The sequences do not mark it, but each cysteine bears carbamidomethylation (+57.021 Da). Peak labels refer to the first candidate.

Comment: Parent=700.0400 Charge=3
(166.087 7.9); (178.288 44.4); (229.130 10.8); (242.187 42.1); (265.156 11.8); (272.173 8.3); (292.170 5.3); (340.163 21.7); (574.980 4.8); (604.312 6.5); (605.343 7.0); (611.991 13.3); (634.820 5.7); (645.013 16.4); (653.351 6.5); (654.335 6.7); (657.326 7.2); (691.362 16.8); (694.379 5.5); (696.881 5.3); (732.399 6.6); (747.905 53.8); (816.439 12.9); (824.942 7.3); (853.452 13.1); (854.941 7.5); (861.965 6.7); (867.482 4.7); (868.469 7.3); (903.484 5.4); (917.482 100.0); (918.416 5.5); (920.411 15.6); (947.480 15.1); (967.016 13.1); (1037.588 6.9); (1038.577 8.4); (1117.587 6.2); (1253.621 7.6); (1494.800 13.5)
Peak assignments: 166.09 -> y1; 265.16 -> y2; 604.31 -> y6; 242.19 -> b2; 634.82 -> b11(2+); 691.36 -> b12(2+); 1494.80 -> b13; 747.91 -> b13(2+); 824.94 -> b15(2+); 853.45 -> b16(2+); 917.48 -> b17(2+); 967.02 -> b18(2+); 340.16 -> PGGQ internal
Sequence: LKPGQDSIHYEILPGGQVF, probability 90%
Monoisotopic mass: 2097.0895 Da | Precursor mass error: +4.1 ppm | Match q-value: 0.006 | Source protein: Antitoxin PrlF (prlF, P15373) | Protein's organism: Escherichia coli | Neutral mass: 2097.098 Da | Specificity: one end was not made by the enzyme | Residues whose order the peaks leave open: L1-K2, P3-E11, P14-G15

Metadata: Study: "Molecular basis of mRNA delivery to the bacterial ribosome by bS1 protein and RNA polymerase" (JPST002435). Sample organism: Escherichia coli. Sample conditions: fraction: peptide SEC fraction 8. Protease: trypsin. The fragmentation method was HCD, and the measurements were made on Orbitrap Fusion Lumos.